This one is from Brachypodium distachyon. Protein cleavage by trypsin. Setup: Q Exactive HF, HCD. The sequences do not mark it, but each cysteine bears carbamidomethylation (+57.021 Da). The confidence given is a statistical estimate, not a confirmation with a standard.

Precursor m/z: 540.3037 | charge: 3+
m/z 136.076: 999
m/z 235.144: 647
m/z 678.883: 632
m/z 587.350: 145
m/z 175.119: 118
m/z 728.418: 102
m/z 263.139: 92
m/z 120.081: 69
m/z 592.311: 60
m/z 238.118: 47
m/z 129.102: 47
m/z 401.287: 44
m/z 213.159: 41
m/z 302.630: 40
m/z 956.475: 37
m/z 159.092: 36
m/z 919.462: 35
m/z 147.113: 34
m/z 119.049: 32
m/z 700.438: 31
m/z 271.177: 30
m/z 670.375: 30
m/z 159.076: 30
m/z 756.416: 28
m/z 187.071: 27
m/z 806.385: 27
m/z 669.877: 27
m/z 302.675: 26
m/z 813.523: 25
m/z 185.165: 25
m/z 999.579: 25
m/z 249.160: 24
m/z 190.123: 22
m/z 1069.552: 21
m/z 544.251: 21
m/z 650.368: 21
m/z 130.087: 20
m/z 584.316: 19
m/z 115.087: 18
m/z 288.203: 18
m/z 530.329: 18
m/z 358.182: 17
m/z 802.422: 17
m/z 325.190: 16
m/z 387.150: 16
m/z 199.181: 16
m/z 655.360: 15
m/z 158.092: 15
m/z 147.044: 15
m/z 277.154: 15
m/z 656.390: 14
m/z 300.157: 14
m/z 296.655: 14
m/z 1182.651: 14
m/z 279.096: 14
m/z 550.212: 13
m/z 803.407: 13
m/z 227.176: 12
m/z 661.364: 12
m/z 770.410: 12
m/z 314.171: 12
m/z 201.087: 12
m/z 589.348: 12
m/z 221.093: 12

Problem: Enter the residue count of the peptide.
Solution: Its length is 15 residues.

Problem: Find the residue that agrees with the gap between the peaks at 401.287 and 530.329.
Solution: The gap is 129.042, which matches glutamate (E), residue mass 129.043.

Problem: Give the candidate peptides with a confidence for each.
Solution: YVGSGRGELIGEILR
Confidence: 0.99

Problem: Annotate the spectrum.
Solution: 175.12: y1, 288.20: y2, 401.29: y3, 530.33: y4, 587.35: y5, 700.44: y6, 813.52: y7, 999.58: y9, 650.37: y12^2, 678.88: y13^2, 728.42: y14^2, 263.14: b2, 806.39: b8, 919.46: b9, 158.09: y1-NH3, 271.18: y2-NH3, 669.88: y13-H2O^2, 670.38: y13-NH3^2, 235.14: a2, 159.08: internal-GE-CO, 187.07: internal-GE, 199.18: internal-LI-CO, 227.18: internal-LI, 300.16: internal-GEL, 358.18: internal-GSGR, 136.08: imm Y

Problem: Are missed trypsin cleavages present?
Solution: 1 found, after R6.

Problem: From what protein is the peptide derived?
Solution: Thioredoxin domain-containing protein (LOC100830706, I1GUK1), residues 288 to 302.

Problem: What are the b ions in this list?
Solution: b2, b8 and b9.